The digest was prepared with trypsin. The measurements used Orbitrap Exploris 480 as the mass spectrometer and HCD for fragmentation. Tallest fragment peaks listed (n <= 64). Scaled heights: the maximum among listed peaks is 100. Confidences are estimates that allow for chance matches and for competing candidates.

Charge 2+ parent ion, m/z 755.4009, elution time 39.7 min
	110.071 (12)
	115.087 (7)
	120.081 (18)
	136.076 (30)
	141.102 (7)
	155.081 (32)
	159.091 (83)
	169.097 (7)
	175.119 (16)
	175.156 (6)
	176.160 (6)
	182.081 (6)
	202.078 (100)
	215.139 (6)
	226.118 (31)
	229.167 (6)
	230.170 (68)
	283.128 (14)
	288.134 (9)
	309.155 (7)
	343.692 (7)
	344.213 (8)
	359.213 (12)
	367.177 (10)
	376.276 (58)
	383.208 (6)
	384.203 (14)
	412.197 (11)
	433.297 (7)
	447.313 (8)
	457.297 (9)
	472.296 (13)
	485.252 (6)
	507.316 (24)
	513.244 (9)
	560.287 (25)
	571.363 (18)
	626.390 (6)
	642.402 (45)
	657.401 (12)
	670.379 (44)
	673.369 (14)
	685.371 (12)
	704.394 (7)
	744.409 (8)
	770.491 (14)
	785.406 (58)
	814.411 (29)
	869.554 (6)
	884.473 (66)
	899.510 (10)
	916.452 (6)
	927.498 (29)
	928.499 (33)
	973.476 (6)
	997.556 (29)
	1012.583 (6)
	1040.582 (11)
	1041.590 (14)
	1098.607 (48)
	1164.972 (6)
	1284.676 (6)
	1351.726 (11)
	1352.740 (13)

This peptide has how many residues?
Number of residues: 11.

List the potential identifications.
GPAWTIVDYMK[TMT6plex] (confidence 0.99)

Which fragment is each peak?
136.076 imm Y, 141.102 internal PA-CO, 155.081 b(2), 159.091 imm W, 169.097 internal PA, 215.139 internal TI, 226.118 b(3), 230.170 cleaved tag, 288.134 internal WT, 376.276 y(1), 384.203 a(4), 412.197 b(4), 485.252 a(5), 507.316 y(2), 513.244 b(5), 670.379 y(3), 785.406 y(4), 884.473 y(5), 997.556 y(6), 1098.607 y(7), 1284.676 y(8)

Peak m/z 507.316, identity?
m/z 507.316 = y(2); the last 2 residues (MK), charge 1+.